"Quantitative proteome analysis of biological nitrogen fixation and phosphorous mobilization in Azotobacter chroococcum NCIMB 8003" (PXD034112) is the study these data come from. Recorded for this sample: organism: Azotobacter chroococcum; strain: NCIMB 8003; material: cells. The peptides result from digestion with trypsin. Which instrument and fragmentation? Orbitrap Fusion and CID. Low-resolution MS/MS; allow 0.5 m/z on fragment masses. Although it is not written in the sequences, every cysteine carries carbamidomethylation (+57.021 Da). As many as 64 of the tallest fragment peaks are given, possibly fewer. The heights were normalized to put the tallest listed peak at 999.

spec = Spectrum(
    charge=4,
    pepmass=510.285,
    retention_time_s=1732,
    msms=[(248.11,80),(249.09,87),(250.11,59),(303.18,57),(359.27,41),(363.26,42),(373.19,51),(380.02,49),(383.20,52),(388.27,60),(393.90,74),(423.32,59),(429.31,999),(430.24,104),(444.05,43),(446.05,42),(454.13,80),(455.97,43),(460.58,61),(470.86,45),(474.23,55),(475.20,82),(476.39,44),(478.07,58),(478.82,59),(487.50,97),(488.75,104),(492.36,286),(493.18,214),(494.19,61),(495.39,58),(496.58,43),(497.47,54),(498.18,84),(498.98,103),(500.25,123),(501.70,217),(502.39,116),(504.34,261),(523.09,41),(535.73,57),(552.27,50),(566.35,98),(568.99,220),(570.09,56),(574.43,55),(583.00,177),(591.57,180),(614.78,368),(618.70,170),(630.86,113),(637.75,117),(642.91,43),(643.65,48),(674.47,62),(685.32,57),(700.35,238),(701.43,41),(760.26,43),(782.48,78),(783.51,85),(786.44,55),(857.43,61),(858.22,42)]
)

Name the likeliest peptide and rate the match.
KIKAAQYVAAHPGEVCPAK
Assignment confidence: firm, 99%

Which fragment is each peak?
ion	m/z
y4	475.20
y5	574.43
y7	760.26
y8	857.43
y8++	429.31
y9++	498.18
y11++	568.99
y12++	618.70
b9++	487.50
b11++	591.57
b15++	782.48
y6-H2O	685.32
b4-H2O	423.32
b12-H2O++	630.86

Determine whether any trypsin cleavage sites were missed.
Uncut after K1 and K3; total 2.